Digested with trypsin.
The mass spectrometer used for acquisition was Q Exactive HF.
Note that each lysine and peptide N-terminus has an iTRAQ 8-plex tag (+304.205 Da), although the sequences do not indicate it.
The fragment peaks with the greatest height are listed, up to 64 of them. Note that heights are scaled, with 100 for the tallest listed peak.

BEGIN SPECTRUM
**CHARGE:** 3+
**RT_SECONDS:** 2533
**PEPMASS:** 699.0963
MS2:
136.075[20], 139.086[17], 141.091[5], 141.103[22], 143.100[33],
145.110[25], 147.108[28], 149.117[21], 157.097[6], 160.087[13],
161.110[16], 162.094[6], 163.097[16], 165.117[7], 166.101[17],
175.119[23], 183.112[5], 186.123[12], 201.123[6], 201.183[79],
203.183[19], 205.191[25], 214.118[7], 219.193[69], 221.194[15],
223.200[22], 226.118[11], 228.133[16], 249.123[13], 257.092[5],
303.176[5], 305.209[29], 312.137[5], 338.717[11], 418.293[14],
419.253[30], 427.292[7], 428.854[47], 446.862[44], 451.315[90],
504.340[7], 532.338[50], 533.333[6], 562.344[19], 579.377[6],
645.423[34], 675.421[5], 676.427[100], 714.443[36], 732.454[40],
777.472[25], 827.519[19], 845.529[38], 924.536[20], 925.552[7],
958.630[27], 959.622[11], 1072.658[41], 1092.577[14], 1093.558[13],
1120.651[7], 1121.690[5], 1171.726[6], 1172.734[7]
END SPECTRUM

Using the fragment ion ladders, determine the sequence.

Precursor (3+) at m/z 699.0963: neutral mass 2094.267 Da.

y-ion ladder, read starting at the C-terminus, from H2O plus a proton (19.018):
y1 451.315: +432.297 = K(+304.21)
y2 579.377: +128.062 = Q
y3 676.427: +97.050 = P
y4 777.472: +101.045 = T
y5 924.536: +147.064 = F
Subtract the last y ion from the whole peptide (MH+): 1170.74 = a gap, not read here

The b series goes from the N-terminus, and its starting value is a proton (1.007):
b1 419.253: +418.246 = N with the terminal +304.21
b2 532.338: +113.085 = L/I
b3 645.423: +113.085 = L/I
b4 732.454: +87.031 = S
b5 845.529: +113.075 = L/I
b6 958.630: +113.101 = L/I
b7 1072.658: +114.028 = N
b8 1171.726: +99.068 = V

Record: peptide NIISLLNVFTPQK, matched; mass 2094.266 Da, calculated. These steps cannot tell L from I.

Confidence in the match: very strong, 99%
Assignments: 183.112 int(IS-H2O), 186.123 int(NV-CO), 201.123 int(IS), 214.118 int(NV), 226.118 int(PQ), 228.133 int(LN), 249.123 int(FT), 305.209 tag ion, 338.717 y3++, 419.253 b1, 427.292 int(IISL), 451.315 y1, 504.340 a2, 532.338 b2, 562.344 y2-NH3, 579.377 y2, 645.423 b3, 676.427 y3, 714.443 b4-H2O, 732.454 b4, 777.472 y4, 827.519 b5-H2O, 845.529 b5, 924.536 y5, 958.630 b6, 1072.658 b7, 1171.726 b8, 1172.734 b8 iso1